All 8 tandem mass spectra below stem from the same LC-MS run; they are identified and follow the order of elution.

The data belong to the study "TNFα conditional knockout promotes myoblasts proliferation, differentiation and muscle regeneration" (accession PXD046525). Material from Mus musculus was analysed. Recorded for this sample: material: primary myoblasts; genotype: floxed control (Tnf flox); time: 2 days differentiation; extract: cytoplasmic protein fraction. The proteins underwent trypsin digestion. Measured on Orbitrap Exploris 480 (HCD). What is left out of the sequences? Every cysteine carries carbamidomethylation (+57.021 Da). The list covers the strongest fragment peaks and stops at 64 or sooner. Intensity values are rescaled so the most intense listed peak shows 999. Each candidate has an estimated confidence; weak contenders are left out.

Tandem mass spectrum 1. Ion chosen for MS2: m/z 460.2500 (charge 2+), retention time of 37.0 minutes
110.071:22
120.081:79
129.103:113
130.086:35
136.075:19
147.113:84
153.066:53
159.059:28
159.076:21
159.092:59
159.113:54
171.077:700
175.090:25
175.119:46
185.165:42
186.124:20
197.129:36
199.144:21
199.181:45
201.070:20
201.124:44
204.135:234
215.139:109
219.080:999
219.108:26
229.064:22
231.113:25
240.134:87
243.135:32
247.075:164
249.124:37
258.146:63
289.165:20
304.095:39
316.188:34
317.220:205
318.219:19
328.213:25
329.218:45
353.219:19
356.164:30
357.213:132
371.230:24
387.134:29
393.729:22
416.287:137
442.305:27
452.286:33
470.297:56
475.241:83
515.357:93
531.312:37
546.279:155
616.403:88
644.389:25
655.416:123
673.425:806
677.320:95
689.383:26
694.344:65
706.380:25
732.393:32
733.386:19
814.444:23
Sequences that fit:
#1 DMGTVVLGK	confident
Molecular formula: C39H70N10O13S
Intensity explained: 61%
Backbone bonds with an ion: 7 of 8
Neutral mass: 918.485 Da
Peak assignments: 147.11 = y1 +K, 204.14 = y2 +G, 317.22 = y3 +L, 416.29 = y4 +V, 515.36 = y5 +V, 616.40 = y6 +T, 673.43 = y7 +G, 247.08 = b2 +DM, 304.10 = b3 +G, 129.10 = y1-18, 130.09 = y1-17, 186.12 = y2-18, 655.42 = y7-18, 328.21 = y7-18^2, 393.73 = y8-18^2, 229.06 = b2-18, 387.13 = b4-18, 219.08 = a2, 159.08 = internal GT, 199.14 = internal VV, 201.12 = internal TV, 240.13 = internal GTV-18, 258.15 = internal GTV, 357.21 = internal GTVV

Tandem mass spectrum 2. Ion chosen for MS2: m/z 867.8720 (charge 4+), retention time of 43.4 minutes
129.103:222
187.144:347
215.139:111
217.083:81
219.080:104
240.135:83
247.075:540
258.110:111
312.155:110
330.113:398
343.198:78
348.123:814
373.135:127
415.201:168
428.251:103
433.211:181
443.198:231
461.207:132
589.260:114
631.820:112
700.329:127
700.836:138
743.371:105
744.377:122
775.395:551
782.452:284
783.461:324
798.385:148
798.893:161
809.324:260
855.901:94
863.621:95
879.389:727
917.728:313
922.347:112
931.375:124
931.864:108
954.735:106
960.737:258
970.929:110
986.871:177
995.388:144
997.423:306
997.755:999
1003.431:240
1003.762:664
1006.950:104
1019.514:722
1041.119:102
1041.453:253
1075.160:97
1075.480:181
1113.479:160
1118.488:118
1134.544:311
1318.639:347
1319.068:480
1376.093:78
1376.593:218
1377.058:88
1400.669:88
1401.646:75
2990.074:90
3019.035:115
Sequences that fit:
#1 MDTIQEDPSTDSHADDDGFEKDPFPNSSTAAK	fairly confident
Molecular formula: C144H214N38O60S
Intensity explained: 60%
Backbone bonds with an ion: 13 of 31
Neutral mass: 3467.459 Da
Peak assignments: 775.40 = y8, 1019.51 = y10 +PF, 1134.54 = y11 +D, 631.82 = y12^2 +K, 798.39 = y15^2 +GFE, 855.90 = y16^2 +D, 970.93 = y18^2 +DD, 879.39 = y25^3, 1376.09 = y26^2 +D, 917.73 = y26^3, 960.74 = y27^3 +E, 1003.43 = y28^3 +Q, 1041.12 = y29^3 +I, 247.08 = b2 +MD, 348.12 = b3 +T, 461.21 = b4 +I, 589.26 = b5 +Q, 129.10 = y1-18, 330.11 = b3-18, 443.20 = b4-18, 219.08 = a2, 433.21 = a4, 863.62 = prec-17^4, 187.14 = internal TI-28, 215.14 = internal TI, 217.08 = internal DT, 258.11 = internal QE, 343.20 = internal TIQ, 373.14 = internal QED, 798.89 = y15^2 M+1, 1003.76 = y28^3 M+1, 1041.45 = y29^3 M+1, 1376.59 = y26^2 M+1

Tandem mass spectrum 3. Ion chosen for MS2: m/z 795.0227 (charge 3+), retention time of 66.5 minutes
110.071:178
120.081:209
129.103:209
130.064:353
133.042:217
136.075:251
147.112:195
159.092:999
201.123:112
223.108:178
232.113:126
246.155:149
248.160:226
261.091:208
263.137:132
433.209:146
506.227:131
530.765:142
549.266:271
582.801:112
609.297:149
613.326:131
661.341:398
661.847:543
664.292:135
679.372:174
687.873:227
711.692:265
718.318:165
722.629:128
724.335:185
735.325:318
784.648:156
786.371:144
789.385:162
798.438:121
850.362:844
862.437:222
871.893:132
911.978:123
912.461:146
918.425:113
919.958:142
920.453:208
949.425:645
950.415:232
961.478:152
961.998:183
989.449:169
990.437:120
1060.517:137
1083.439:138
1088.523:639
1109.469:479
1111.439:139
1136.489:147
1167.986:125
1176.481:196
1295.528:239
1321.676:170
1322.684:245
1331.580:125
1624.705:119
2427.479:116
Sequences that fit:
#1 LGTYMGHTGAVWCVDADWDTK	confident
Molecular formula: C105H151N27O33S2
Intensity explained: 46%
Backbone bonds with an ion: 11 of 20
Neutral mass: 2382.046 Da
Peak assignments: 147.11 = y1 +K, 248.16 = y2 +T, 549.27 = y4 +WD, 664.29 = y5 +D, 735.33 = y6 +A, 850.36 = y7 +D, 949.43 = y8 +V, 1109.47 = y9 +C, 1295.53 = y10 +W, 918.43 = b9, 989.45 = b10 +A, 1088.52 = b11 +V, 129.10 = y1-18, 718.32 = y6-17, 871.89 = y15-18^2, 1060.52 = a11, 110.07 = immonium H, 133.04 = immonium C(cam), 136.08 = immonium Y, 159.09 = immonium W

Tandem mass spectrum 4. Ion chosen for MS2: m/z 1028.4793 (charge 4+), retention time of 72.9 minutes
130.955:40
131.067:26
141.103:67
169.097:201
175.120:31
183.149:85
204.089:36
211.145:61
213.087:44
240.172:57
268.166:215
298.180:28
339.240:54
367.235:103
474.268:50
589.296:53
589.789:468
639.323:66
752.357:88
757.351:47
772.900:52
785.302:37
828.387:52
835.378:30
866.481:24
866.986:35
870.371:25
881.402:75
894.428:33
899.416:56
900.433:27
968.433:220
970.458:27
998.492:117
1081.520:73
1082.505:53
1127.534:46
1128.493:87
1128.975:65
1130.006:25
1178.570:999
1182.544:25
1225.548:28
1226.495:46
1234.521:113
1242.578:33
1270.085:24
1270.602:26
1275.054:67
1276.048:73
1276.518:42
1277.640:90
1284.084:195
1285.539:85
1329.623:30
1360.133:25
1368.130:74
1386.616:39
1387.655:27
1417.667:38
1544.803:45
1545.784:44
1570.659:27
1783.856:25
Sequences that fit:
#1 ADGKQEQAAVEDSGPGEINEDDPDVPAVVPLSEYDAVER	confident
Molecular formula: C173H268N46O70
Intensity explained: 72%
Backbone bonds with an ion: 19 of 38
Neutral mass: 4109.888 Da
Peak assignments: 175.12 = y1 +R, 474.27 = y4 +AVE, 589.30 = y5 +D, 752.36 = y6 +Y, 881.40 = y7 +E, 968.43 = y8 +S, 1081.52 = y9 +L, 1178.57 = y10 +P, 589.79 = y10^2, 1277.64 = y11 +V, 639.32 = y11^2, 1544.80 = y14 +PAV, 772.90 = y14^2, 757.35 = b7, 828.39 = b8 +A, 899.42 = b9 +A, 998.49 = b10 +V, 1127.53 = b11 +E, 1386.62 = b14 +DSG, 835.38 = b17^2 +PGE, 1128.49 = b22^2, 1234.52 = b24^2 +PD, 1275.05 = b25-18^2, 141.10 = internal PA-28, 169.10 = internal PA, 183.15 = internal PL-28, 211.15 = internal PL, 213.09 = internal DP, 268.17 = internal VPA, 367.24 = internal VPAV

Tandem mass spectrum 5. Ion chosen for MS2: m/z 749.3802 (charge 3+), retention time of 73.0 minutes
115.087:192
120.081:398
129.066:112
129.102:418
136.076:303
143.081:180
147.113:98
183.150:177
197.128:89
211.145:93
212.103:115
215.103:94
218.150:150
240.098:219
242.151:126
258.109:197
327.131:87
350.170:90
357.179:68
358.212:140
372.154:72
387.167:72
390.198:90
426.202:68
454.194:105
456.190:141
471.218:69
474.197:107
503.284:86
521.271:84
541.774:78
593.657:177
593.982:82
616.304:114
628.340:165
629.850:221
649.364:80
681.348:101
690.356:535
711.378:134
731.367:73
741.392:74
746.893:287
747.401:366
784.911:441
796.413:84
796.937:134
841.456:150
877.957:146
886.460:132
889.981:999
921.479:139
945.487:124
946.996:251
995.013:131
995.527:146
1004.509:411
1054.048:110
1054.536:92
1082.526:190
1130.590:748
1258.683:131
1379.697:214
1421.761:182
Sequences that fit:
#1 EQFSYVLPTVHSLEPSMGPK	fairly confident
Molecular formula: C102H156N24O31S
Intensity explained: 37%
Backbone bonds with an ion: 9 of 19
Neutral mass: 2245.119 Da
Peak assignments: 147.11 = y1 +K, 616.30 = y6, 945.49 = y9 +SLE, 1082.53 = y10 +H, 541.77 = y10^2, 1379.70 = y13 +PTV, 690.36 = y13^2, 746.89 = y14^2 +L, 877.96 = y16^2 +YV, 921.48 = y17^2 +S, 995.01 = y18^2 +F, 258.11 = b2 +EQ, 129.10 = y1-18, 681.35 = y13-18^2, 240.10 = b2-18, 387.17 = b3-18, 474.20 = b4-18, 350.17 = internal SYV, 120.08 = immonium F, 136.08 = immonium Y, 747.40 = y14^2 M+1

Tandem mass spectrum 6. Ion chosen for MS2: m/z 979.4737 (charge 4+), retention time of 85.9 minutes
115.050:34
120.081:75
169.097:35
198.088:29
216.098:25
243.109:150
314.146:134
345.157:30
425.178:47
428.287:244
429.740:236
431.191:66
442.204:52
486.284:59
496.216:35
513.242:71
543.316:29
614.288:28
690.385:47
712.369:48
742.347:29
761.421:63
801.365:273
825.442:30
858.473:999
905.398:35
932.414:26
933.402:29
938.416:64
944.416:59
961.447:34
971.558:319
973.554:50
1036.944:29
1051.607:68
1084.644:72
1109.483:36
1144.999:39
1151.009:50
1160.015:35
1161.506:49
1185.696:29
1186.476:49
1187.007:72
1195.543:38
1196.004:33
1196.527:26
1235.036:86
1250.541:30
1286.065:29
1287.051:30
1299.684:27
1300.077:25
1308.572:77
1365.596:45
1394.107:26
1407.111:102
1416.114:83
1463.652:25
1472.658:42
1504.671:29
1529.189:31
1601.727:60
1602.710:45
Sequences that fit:
#1 GGQAQATQGYLEDEHAGAHAEEAFFNTILPAFDPALK	confident
Molecular formula: C175H256N46O57
Intensity explained: 72%
Backbone bonds with an ion: 19 of 36
Neutral mass: 3913.866 Da
Peak assignments: 428.29 = y4, 543.32 = y5 +D, 690.39 = y6 +F, 761.42 = y7 +A, 858.47 = y8 +P, 429.74 = y8^2, 971.56 = y9 +L, 486.28 = y9^2, 1084.64 = y10 +I, 1185.70 = y11 +T, 115.05 = b2 +GG, 243.11 = b3 +Q, 314.15 = b4 +A, 442.20 = b5 +Q, 513.24 = b6 +A, 614.29 = b7 +T, 742.35 = b8 +Q, 1161.51 = b23^2, 1235.04 = b24^2 +F, 1308.57 = b25^2 +F, 1365.60 = b26^2 +N, 1416.11 = b27^2 +T, 944.42 = b27^3, 1472.66 = b28^2 +I, 1529.19 = b29^2 +L, 1195.54 = b34^3, 425.18 = b5-17, 496.22 = b6-17, 1407.11 = b27-18^2, 1463.65 = b28-18^2, 169.10 = internal PA, 198.09 = internal NT-18, 216.10 = internal NT, 431.19 = internal PAFD, 120.08 = immonium F

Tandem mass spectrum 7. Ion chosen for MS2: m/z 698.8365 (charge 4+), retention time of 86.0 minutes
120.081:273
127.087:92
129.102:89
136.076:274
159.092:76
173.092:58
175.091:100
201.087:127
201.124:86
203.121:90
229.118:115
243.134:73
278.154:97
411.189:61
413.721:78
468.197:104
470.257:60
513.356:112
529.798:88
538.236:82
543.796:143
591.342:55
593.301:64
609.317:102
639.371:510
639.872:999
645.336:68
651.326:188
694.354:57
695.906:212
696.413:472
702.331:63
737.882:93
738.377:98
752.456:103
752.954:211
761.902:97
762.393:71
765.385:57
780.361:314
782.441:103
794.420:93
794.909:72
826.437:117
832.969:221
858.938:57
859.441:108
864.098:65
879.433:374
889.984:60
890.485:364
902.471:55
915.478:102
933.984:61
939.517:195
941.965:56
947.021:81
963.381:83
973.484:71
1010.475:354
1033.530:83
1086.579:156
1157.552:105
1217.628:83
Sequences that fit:
#1 AMSYHNCVLELAQELMEKPIEMR	fairly confident
Molecular formula: C119H194N32O37S4
Intensity explained: 14%
Backbone bonds with an ion: 8 of 22
Neutral mass: 2791.317 Da
Peak assignments: 645.34 = y5, 902.47 = y7 +EK, 1033.53 = y8 +M, 737.88 = y12^2, 794.42 = y13^2 +L, 858.94 = y14^2 +E, 915.48 = y15^2 +L, 864.10 = y21^3, 963.38 = b8, 175.09 = a2, 136.08 = immonium Y, 738.38 = y12^2 M+1, 859.44 = y14^2 M+1

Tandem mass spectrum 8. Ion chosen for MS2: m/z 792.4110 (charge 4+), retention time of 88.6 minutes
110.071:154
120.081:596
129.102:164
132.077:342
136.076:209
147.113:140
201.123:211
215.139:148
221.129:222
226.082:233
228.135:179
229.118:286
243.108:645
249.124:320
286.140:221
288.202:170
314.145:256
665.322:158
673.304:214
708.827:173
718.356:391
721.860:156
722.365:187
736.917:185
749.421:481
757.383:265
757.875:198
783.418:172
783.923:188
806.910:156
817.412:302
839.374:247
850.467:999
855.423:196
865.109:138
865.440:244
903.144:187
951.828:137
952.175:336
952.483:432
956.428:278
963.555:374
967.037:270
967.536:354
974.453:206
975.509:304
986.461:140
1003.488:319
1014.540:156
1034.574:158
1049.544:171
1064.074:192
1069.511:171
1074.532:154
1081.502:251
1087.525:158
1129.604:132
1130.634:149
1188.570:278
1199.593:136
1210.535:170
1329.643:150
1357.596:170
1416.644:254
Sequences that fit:
#1 NQAFLTGSHISVADLVAITELMHPVSAGCK	fairly confident
Molecular formula: C138H224N38O43S2
Intensity explained: 34%
Backbone bonds with an ion: 13 of 29
Neutral mass: 3165.615 Da
Peak assignments: 147.11 = y1 +K, 718.36 = y7, 855.42 = y8 +H, 986.46 = y9 +M, 1329.64 = y12 +TEL, 665.32 = y12^2, 721.86 = y13^2 +I, 757.38 = y14^2 +A, 806.91 = y15^2 +V, 1049.54 = y20^2, 783.42 = y22^3 +HI, 865.11 = y25^3 +TGS, 951.83 = y27^3 +FL, 975.51 = y28^3 +A, 243.11 = b2 +NQ, 314.15 = b3 +A, 129.10 = y1-18, 226.08 = b2-17, 286.14 = internal VAD, 110.07 = immonium H, 120.08 = immonium F, 722.37 = y13^2 M+1, 865.44 = y25^3 M+1